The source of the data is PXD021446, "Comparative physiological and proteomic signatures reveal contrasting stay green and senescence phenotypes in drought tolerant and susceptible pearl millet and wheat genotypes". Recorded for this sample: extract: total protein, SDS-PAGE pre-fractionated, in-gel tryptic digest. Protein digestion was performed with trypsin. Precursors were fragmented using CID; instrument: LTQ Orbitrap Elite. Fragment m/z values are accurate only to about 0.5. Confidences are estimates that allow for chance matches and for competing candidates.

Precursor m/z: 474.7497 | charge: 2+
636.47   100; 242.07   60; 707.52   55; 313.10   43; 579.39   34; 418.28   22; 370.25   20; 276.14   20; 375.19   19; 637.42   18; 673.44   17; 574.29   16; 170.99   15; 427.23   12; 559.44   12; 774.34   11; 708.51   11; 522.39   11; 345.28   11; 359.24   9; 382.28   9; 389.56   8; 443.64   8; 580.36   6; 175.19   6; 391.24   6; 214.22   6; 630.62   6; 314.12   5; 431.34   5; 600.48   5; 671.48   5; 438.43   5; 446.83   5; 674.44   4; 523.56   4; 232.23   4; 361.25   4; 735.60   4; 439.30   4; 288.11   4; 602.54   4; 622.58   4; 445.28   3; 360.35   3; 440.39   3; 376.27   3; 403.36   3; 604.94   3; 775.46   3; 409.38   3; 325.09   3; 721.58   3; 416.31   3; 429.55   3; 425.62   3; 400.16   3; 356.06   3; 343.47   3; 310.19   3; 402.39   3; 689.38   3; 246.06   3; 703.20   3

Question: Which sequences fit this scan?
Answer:
  (ac)-AGAAGGFVTR, probability 0.99

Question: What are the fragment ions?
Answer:
ion	m/z
b2	170.99
y1	175.19
a3	214.22
b3	242.07
y2	276.14
b4	313.10
b5	370.25
y3	375.19
y3 M+1	376.27
y9++	418.28
b6	427.23
y4	522.39
y4 M+1	523.56
b7	574.29
y5	579.39
y5 M+1	580.36
y6	636.47
y6 M+1	637.42
b8	673.44
b8 M+1	674.44
y7-H2O	689.38
y7	707.52
y7 M+1	708.51
b9	774.34
b9 M+1	775.46

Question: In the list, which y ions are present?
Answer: y1, y2, y3, y4, y5, y6, y7 and y9.

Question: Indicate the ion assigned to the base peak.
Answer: The signal at m/z 636.47 is annotated y6: the last 6 residues (GGFVTR), charge 1+.

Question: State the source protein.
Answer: SEC7 domain-containing protein (CAMPLR22A2D_LOCUS1958, A0A9R1ES68, Triticum aestivum), residues 2 to 11 (shared; other genes: 1).